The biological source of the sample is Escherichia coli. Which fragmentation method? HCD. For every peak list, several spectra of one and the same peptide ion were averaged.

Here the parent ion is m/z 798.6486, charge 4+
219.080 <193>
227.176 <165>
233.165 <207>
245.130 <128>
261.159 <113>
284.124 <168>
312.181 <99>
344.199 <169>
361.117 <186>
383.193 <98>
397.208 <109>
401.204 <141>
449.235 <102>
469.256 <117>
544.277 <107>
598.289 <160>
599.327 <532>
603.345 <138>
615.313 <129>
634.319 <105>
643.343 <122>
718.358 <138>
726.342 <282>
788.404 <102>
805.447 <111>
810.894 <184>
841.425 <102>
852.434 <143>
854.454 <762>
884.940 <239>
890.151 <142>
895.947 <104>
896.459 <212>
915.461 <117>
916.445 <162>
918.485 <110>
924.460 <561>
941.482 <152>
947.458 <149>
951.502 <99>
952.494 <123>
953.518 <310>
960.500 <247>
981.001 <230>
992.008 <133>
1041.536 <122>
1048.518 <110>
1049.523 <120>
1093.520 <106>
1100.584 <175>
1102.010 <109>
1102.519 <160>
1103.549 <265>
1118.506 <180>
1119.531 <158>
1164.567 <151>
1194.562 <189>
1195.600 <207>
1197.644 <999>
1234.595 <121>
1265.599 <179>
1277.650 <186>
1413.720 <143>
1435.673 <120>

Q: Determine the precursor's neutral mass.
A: Mass (neutral) 3190.565 Da, computed as (m/z − 1.00728) × 4.

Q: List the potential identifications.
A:
* VLMVGDTAESDILGGINAGLATC(cam)WLNAHHR, probability 99%

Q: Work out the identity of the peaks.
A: {"312.18": "y2", "344.20": "b3", "449.24": "y3", "615.31": "b6", "634.32": "y5", "718.36": "y12^2+", "810.89": "y14^2+", "895.95": "y16^2+", "896.46": "y16^2+ 13C", "915.46": "y17-18^2+", "916.45": "b9", "924.46": "y17^2+", "981.00": "y18^2+", "1093.52": "y8", "1118.51": "b11", "1194.56": "y9", "1265.60": "y10"}